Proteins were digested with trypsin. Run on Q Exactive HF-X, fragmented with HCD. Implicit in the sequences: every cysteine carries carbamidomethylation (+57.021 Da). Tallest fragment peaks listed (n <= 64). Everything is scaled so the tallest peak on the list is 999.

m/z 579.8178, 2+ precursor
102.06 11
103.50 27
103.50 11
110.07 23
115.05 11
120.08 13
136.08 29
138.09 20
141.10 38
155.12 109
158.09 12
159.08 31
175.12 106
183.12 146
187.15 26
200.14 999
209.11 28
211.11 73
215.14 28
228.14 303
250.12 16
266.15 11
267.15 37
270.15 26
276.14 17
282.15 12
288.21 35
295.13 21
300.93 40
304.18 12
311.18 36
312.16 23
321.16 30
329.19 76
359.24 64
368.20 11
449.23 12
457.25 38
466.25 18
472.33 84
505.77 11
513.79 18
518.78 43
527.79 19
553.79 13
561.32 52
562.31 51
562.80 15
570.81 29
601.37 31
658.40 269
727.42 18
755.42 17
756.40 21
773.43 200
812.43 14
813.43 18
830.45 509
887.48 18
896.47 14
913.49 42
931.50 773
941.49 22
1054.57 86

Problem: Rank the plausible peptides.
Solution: NLTGN[Deamidated]GELALR
Certainty: very high, 99%

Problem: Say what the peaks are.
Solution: 102.06 is immonium E; 158.09 is y1-NH3; 159.08 is TG internal; 175.12 is y1; 187.15 is LT-CO internal; 200.14 is a2; 211.11 is b2-NH3; 215.14 is LT internal; 228.14 is b2; 288.21 is y2; 311.18 is b3-H2O; 312.16 is b3-NH3; 329.19 is b3; 359.24 is y3; 368.20 is b4-H2O; 457.25 is y9-H2O++; 466.25 is y9++; 472.33 is y4; 513.79 is y10-H2O++; 570.81 is precursor-H2O++; 601.37 is y5; 658.40 is y6; 755.42 is y7-H2O; 756.40 is y7-NH3; 773.43 is y7; 813.43 is y8-NH3; 830.45 is y8; 913.49 is y9-H2O; 931.50 is y9

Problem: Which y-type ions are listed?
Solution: y1, y2, y3, y4, y5, y6, y7, y8 and y9.

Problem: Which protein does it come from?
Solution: Phosphopentomutase (deoB, A0A1D2KBN2, Brochothrix thermosphacta), residues 354 to 364.

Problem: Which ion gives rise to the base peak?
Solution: The identity of the m/z 200.14 peak is a2: the first 2 residues (NL), charge 1+, minus CO.